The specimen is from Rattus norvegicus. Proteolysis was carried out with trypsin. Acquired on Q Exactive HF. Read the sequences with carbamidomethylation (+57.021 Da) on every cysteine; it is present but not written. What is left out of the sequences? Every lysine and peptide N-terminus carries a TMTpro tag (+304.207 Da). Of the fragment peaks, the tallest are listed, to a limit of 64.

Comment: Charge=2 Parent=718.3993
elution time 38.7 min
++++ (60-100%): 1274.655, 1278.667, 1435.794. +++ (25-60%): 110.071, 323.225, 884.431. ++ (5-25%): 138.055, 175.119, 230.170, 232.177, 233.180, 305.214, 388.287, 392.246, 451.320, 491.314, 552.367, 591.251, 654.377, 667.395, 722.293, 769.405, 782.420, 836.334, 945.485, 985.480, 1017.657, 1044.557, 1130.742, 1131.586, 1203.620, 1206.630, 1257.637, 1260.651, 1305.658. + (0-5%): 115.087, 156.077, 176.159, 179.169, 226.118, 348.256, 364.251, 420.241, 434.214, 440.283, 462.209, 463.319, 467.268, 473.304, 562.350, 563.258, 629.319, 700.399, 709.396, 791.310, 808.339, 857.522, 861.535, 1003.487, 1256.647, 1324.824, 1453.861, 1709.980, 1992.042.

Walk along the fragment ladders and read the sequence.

The precursor is at m/z 718.3993, its charge is 2+, and its neutral mass is 1434.784 Da.

Beginning at water plus a proton (19.018), read the y ions from the C-terminus:
y1 451.320: +432.302 = K(+304.21)
y2 552.367: +101.047 = T
y3 667.395: +115.028 = D
y4 782.420: +115.025 = D
y5 945.485: +163.065 = Y
y6 1044.557: +99.072 = V
Going from the last y ion to the whole peptide (MH+): 391.23 = S with the terminal +304.21

The b series is read from the N-terminus and starts from a proton (1.007):
b1 392.246: +391.239 = S with the terminal +304.21
b2 491.314: +99.068 = V
b3 654.377: +163.063 = Y
b4 769.405: +115.028 = D
b5 884.431: +115.026 = D
b6 985.480: +101.049 = T
Subtract the last b ion from the whole peptide (MH+, less water): 432.30 = K(+304.21)

SVYDDTK is the matched peptide, and its calculated mass is 1434.785 Da.

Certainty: very strong, 99%
Peak identities:
451.32 y1
552.37 y2
667.40 y3
782.42 y4
945.49 y5
1044.56 y6
392.25 b1
491.31 b2
654.38 b3
769.41 b4
884.43 b5
985.48 b6
473.30 b2-18
364.25 a1
463.32 a2
709.40 parent-18^2
1435.79 parent
305.21 whole tag